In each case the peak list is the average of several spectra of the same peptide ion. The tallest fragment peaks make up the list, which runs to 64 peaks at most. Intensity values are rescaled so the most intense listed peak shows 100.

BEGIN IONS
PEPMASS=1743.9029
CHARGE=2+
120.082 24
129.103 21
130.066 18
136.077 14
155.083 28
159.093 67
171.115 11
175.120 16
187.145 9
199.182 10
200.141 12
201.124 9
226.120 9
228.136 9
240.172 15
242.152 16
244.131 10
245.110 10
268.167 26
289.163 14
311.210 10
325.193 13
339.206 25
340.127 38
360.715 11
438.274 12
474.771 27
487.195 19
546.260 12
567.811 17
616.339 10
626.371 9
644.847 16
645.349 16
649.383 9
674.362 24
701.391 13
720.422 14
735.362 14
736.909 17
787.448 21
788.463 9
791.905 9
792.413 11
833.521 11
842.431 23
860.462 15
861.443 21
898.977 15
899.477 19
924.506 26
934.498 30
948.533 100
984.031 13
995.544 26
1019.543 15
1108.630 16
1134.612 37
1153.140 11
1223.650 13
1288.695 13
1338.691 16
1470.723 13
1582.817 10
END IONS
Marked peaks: y1 at 175.12 | y2 at 289.16 | y5 at 674.36 | y6 at 787.45 | y7 at 924.51 | y8 at 995.54 | y9 at 1108.63 | y10 at 1223.65 | y11 at 1338.69 | y13 at 1582.82 | y15^2 at 898.98 | y16^2 at 934.50 | b5 at 649.38 | b6 at 720.42 | b8 at 948.53 | b9 at 1134.61 | b11 at 1288.70 | internal PG at 155.08 | internal GI at 171.12 | internal GIA at 242.15 | internal PGI at 268.17 | internal PGIA at 339.21 | imm W at 159.09 | y6 M+1 at 788.46 | y15^2 M+1 at 899.48
Possible sequences:
- LRHELALDWPGIAM[Oxidation]ALTLMDDIAHLKQENR (0.95)
- LRHELALDWPGIAMALTLM[Oxidation]DDIAHLKQENR (0.05)
The peaks do not settle the modification site.
Mods: oxidation on M14 | Share of listed intensity explained: 52%

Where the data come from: The sample comes from Escherichia coli. Fragmented by HCD.